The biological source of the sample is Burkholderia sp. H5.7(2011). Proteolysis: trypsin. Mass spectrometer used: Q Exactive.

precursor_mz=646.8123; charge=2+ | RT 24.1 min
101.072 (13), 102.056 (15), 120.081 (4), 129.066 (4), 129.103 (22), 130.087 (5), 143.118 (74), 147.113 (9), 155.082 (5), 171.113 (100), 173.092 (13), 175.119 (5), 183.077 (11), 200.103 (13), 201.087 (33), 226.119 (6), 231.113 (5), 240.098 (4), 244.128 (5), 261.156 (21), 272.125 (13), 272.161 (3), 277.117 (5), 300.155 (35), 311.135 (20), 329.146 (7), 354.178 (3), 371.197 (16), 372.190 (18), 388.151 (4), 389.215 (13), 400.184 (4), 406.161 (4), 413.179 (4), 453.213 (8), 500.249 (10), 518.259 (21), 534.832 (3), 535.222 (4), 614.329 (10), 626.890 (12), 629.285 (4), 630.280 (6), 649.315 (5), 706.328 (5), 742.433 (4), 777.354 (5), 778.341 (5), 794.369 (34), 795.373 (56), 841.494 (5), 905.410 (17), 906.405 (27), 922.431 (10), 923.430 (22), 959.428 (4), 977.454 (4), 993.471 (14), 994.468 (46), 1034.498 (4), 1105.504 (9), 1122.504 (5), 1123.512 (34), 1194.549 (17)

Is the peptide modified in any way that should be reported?
No modifications to list.

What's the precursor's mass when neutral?
1291.610 Da, where the mass equals 2 times (m/z − 1.00728).

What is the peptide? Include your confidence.
VAEAQFEEQNK - 99%

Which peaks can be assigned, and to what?
* 101.072 = Q immonium
* 102.056 = E immonium
* 120.081 = F immonium
* 129.103 = y1-H2O
* 130.087 = y1-NH3
* 143.118 = a2
* 147.113 = y1
* 171.113 = b2
* 173.092 = internal AE-CO
* 183.077 = internal AE-H2O
* 200.103 = internal AQ
* 201.087 = internal AE
* 244.128 = y2-NH3
* 261.156 = y2
* 272.125 = internal AEA
* 272.161 = a3
* 277.117 = internal FE
* 300.155 = b3
* 311.135 = internal EAQ-H2O
* 329.146 = internal EAQ
* 371.197 = b4
* 372.190 = y3-NH3
* 388.151 = internal FEE-H2O
* 389.215 = y3
* 400.184 = internal AEAQ
* 406.161 = internal FEE
* 500.249 = y4-H2O
* 518.259 = y4
* 630.280 = y5-NH3
* 794.369 = y6
* 905.410 = y7-NH3
* 922.431 = y7
* 993.471 = y8
* 1122.504 = y9

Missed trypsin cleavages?
Missed cleavages: none.

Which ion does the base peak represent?
Peak at m/z 171.113, assigned b2: the first 2 residues (VA), charge 1+.

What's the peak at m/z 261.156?
Assignment for m/z 261.156: y2, i.e. the last 2 residues (NK), charge 1+.